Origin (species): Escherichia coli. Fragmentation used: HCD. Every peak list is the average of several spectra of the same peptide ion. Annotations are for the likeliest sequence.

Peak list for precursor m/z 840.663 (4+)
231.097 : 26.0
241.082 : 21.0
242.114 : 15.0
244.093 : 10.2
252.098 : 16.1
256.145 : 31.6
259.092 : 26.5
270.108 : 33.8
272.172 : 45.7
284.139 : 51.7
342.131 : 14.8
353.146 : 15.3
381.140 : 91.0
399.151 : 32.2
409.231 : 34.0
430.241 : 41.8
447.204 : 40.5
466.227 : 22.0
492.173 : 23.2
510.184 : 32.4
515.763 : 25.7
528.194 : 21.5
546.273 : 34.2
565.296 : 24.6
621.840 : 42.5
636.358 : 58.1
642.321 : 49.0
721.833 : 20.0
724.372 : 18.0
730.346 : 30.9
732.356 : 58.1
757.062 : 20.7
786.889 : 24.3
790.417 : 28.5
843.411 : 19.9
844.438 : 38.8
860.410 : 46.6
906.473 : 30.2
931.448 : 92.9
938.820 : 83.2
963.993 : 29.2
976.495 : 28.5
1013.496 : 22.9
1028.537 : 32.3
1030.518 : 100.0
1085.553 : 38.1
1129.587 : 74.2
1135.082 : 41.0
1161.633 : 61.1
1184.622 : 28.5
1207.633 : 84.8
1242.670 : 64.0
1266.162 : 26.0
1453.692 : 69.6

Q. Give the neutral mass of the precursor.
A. The m/z less the proton mass (1.00728), all multiplied by 4, is 3358.623 Da.

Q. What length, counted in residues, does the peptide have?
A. 29 residues in total.

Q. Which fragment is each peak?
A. 272.172 y2 +PR, 409.231 y3 +H, 732.356 y6 +GHE, 860.410 y7 +Q, 931.448 y8 +A, 466.227 y8²⁺, 1030.518 y9 +V, 515.763 y9²⁺, 1129.587 y10 +V, 565.296 y10²⁺, 1242.670 y11 +L, 621.840 y11²⁺, 906.473 y16²⁺, 963.993 y17²⁺ +D, 1085.553 y19²⁺ +DK, 1135.082 y20²⁺ +V, 757.062 y20³⁺, 1184.622 y21²⁺ +V, 1266.162 y22²⁺ +Y, 844.438 y22³⁺, 938.820 y24³⁺ +PW, 1013.496 y9-NH3, 270.108 b3-H2O, 399.151 b4-H2O, 528.194 b5-H2O, 231.097 internal TE, 241.082 internal EE-H2O, 244.093 internal EN, 256.145 internal PW-CO, 259.092 internal EE, 284.139 internal PW, 447.204 internal PWY, 546.273 internal PWYV

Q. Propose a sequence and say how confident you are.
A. EGTEEPWYVVDKDVENNILVVAQGHEHPR
Match confidence: very strong

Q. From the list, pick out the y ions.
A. y2, y3, y6, y7, y8, y9, y10, y11, y16, y17, y19, y20, y21, y22 and y24.